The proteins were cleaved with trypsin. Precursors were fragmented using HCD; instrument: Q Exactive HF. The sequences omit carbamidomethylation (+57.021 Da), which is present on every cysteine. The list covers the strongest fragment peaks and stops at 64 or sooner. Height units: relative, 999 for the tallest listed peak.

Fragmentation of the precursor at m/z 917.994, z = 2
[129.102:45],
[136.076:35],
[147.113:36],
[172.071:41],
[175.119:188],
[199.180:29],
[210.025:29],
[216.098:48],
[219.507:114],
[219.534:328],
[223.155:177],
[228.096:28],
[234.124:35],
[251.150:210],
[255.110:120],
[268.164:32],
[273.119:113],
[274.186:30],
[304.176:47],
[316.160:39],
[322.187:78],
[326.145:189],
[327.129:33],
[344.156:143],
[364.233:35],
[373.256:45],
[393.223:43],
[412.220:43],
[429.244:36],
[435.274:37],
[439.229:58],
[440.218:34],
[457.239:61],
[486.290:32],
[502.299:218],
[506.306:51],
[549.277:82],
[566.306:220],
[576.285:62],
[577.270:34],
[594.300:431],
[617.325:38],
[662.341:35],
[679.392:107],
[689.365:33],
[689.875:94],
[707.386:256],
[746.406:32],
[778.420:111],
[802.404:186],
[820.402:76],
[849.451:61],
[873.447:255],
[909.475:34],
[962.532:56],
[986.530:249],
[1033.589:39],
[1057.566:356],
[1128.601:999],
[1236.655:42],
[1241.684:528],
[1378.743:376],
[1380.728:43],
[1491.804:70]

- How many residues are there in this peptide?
  Number of residues: 18.

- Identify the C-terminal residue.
  It is arginine (R).

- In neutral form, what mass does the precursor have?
  Neutral mass = 2 × (m/z − 1.00728) = 1833.973 Da.

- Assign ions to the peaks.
  b2 at 172.071, y1 at 175.119, int(NT) at 216.098, int(LH-CO) at 223.155, int(LH) at 251.150, b3-H2O at 255.110, b3 at 273.119, y2 at 274.186, a4 at 316.160, int(ALH) at 322.187, b4-H2O at 326.145, b4-NH3 at 327.129, b4 at 344.156, int(LHI) at 364.233, y3 at 373.256, int(HIAA) at 393.223, a5 at 429.244, int(ALHI) at 435.274, b5-H2O at 439.229, b5-NH3 at 440.218, b5 at 457.239, y4 at 502.299, a6 at 566.306, b6-H2O at 576.285, b6-NH3 at 577.270, b6 at 594.300, y5 at 617.325, a7 at 679.392, b7-H2O at 689.365, y13²⁺ at 689.875, b7 at 707.386, b8 at 778.420, y7 at 802.404, b9 at 849.451, y8 at 873.447, prec-NH3²⁺ at 909.475, b10 at 962.532, y9 at 986.530, b11 at 1033.589, y10 at 1057.566, y11 at 1128.601, y12 at 1241.684, y13 at 1378.743

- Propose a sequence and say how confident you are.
  GNTALHIAALAGQDEVVR [firm]